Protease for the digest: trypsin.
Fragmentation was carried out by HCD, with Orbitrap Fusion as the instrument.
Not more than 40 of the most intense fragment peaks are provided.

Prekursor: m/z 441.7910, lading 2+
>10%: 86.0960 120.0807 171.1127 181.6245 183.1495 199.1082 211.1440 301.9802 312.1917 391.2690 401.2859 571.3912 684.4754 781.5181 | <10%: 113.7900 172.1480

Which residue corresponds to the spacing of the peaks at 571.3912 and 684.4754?
Subtraction gives 113.0842, which matches the residue mass of leucine or isoleucine (L/I) (113.0841).

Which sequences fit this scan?
TPLGIIIR, near certain

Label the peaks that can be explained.
86.10 imm(L/I) | 171.11 a(2)+ | 183.15 internal PL-CO | 199.11 b(2)+ | 211.14 internal PL | 312.19 b(3)+ | 391.27 y(7)++ | 401.29 y(3)+ | 571.39 y(5)+ | 684.48 y(6)+

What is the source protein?
Transmembrane protein (AN1_LOCUS3774, A0A654ERV8), residues 185 to 192 (other genes whose proteins hold it: 5).

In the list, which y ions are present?
y3, y5, y6 and y7.

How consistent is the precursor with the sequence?
The theoretical m/z is 441.7922, which gives an error of -2.7 ppm.

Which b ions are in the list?
b2 and b3.